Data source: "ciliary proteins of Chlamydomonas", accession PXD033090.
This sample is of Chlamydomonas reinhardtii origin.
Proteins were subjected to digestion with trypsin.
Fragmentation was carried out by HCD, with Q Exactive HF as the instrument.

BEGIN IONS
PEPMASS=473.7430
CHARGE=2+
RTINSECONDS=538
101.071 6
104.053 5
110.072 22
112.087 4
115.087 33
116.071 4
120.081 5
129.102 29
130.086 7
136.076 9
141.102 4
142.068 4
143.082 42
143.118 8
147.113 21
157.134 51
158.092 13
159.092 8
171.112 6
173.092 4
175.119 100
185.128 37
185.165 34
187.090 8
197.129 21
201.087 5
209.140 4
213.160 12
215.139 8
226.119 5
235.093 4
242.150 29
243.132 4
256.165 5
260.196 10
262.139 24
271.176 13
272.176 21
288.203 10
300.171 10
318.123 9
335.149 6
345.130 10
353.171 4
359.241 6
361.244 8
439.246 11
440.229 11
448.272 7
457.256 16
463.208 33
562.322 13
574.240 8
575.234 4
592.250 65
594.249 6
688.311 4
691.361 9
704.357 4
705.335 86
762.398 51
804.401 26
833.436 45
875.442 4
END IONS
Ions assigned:
  175.119 y1 +R
  335.149 y2 +C(+57.02)
  463.208 y3 +Q
  592.250 y4 +E
  705.335 y5 +L
  353.171 y5 2+
  804.401 y6 +V
  875.442 y7 +A
  143.082 b2 +AA
  242.150 b3 +V
  158.092 y1-NH3
  318.123 y2-NH3
  574.240 y4-H2O
  688.311 y5-NH3
  115.087 a2
  143.118 internal-AV-CO
  171.112 internal-AV
  185.165 internal-VL-CO
  213.160 internal-VL
  215.139 internal-LE-CO
  243.132 internal-LE
  101.071 Q immonium
  112.087 R-NH3 immonium
Leading candidate: AAVLEQC(+57.02)R
P(correct): 99%
Alternatives: none in contention
Chemical formula: C38H67N13O13S; Precursor error: +1.3 ppm; Cleavages seen: 7 of 7; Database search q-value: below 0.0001; Protein's organism: Chlamydomonas reinhardtii